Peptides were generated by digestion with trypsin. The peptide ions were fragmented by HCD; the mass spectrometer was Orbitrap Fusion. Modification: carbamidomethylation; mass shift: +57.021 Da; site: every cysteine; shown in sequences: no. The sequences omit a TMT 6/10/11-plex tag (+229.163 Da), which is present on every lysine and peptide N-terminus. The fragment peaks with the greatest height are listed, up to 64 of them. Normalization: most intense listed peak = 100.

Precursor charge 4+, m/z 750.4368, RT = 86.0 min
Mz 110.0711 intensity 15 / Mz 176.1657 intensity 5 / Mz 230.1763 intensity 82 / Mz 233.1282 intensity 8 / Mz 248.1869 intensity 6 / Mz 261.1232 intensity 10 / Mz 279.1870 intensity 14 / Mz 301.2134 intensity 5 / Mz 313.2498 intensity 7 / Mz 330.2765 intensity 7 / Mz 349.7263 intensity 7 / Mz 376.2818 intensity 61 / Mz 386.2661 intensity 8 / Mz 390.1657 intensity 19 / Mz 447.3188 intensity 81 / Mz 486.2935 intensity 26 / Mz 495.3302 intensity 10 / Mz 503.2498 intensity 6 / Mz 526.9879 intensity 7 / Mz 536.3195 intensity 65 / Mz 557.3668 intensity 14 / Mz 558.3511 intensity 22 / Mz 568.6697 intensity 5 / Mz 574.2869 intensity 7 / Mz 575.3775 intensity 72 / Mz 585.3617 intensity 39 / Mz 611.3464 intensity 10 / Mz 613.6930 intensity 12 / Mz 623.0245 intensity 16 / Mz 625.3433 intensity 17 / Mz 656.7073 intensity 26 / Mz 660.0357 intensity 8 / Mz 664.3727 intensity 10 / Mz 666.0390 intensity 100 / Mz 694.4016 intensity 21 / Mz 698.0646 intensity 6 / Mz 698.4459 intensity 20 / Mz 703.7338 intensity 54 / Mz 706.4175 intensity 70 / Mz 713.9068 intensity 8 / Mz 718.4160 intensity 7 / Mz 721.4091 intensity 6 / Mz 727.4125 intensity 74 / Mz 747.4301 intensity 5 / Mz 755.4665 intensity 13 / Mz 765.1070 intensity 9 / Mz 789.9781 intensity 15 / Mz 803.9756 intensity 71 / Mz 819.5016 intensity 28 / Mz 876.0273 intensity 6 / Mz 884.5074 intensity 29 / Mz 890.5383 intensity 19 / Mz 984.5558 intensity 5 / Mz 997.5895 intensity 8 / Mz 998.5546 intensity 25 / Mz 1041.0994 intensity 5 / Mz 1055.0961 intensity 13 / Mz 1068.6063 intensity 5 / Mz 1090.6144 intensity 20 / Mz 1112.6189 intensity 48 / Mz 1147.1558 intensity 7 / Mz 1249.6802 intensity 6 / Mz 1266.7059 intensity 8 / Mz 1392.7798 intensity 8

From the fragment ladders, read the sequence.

The neutral mass calculated from the precursor m/z 750.4368 and charge 4+ is 2997.718 Da.

In the y series, reading runs from the C-terminus and begins at water plus a proton (19.018):
y1 376.2818: +357.2640 = K(+229.16)
y2 447.3188: +71.0370 = A
y3 575.3775: +128.0587 = Q
y4 706.4175: +131.0400 = M
y5 819.5016: +113.0841 = L/I
y6 890.5383: +71.0367 = A
y 1392.7798: +502.2415 = residues left unassigned
Intact peptide (MH+) less the final y ion: 1605.95 = residues left unassigned

b ladder from the N-terminus, baseline proton = 1.007:
b 486.2935: +485.2862 = perhaps Q + Q, after taking off the terminal +229.16
b 585.3617: +99.0682 = V
b 698.4459: +113.0842 = L/I
b 755.4665: +57.0206 = G
b 884.5074: +129.0409 = E
b 997.5895: +113.0821 = L/I
b 1112.6189: +115.0294 = D
b 1249.6802: +137.0613 = H

Between the cleavages of b 1249.6802 and y 1392.7798, by the precursor mass: 357.27 = K(+229.16)

The steps fix [gap 485.2862]VLGELDHK[gap 502.2415]ALMQAK, where a mass stands for residues that they leave open. L = Leu or Ile.

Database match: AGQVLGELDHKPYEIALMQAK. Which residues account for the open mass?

The gap of 485.2862 is (tmt)-AGQ, calculated 485.280.
The gap of 502.2415 is PYEI, calculated 502.243.
Whole peptide: calculated 2997.693 Da, measured 2997.718.

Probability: 99%
Peak assignments: 110.07 -> imm H, 233.13 -> PY-CO internal, 261.12 -> PY internal, 376.28 -> y1, 390.17 -> PYE internal, 447.32 -> y2, 486.29 -> b3, 495.33 -> HK internal, 503.25 -> PYEI internal, 536.32 -> b11³⁺, 557.37 -> y3-H2O, 558.35 -> y3-NH3, 568.67 -> b12³⁺, 574.29 -> PYEIA internal, 575.38 -> y3, 585.36 -> b4, 623.02 -> b13³⁺, 625.34 -> b10²⁺, 666.04 -> b14³⁺, 698.45 -> b5, 703.73 -> b15³⁺, 706.42 -> y4, 727.41 -> b16³⁺, 747.43 -> KPYE internal, 755.47 -> b6, 765.11 -> b17³⁺, 803.98 -> b11²⁺, 819.50 -> y5, 884.51 -> b7, 890.54 -> y6, 997.59 -> b8, 998.55 -> b14²⁺, 1055.10 -> b15²⁺, 1090.61 -> b16²⁺, 1112.62 -> b9, 1147.16 -> b17²⁺, 1249.68 -> b10, 1392.78 -> y10